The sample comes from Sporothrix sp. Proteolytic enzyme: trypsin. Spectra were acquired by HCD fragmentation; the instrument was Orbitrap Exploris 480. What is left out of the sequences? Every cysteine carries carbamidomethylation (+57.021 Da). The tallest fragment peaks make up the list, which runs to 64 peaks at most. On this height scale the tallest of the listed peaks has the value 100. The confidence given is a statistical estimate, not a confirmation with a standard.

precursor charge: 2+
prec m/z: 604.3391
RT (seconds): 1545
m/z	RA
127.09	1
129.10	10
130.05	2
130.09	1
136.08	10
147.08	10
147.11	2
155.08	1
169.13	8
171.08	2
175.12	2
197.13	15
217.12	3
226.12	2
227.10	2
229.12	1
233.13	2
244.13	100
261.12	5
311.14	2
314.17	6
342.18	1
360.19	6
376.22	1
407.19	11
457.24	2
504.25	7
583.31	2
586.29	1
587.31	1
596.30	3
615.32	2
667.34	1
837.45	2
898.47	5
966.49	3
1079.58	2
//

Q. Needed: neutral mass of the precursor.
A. Taking the proton mass 1.00728 off the m/z and then multiplying by 2 gives 1206.664 Da.

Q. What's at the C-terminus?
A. The residue is lysine (K).

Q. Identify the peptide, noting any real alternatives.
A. KLEAVYQTGAK (0.99)

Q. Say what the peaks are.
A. 147.11 is y1+ +K, 376.22 is y4+ +TGA, 667.34 is y6+ +YQ, 837.45 is y8+ +AV, 966.49 is y9+ +E, 1079.58 is y10+ +L, 129.10 is y1-H2O+, 130.09 is y1-NH3+, 244.13 is y5-NH3++, 314.17 is internal-LEA, 136.08 is Imm-Y

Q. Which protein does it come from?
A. T-complex protein 1 subunit eta (CCT7, A0ABP0B3Y2, Sporothrix eucalyptigena), residues 282 to 292; number of other genes with the same peptide: 1.

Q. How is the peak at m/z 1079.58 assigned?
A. The peak at m/z 1079.58 is the ion y10+, which here means the last 10 residues (LEAVYQTGAK), charge 1+.

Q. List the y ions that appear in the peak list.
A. y1, y4, y6, y8, y9 and y10.

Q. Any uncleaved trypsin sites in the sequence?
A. Missed sites: 1, after K1.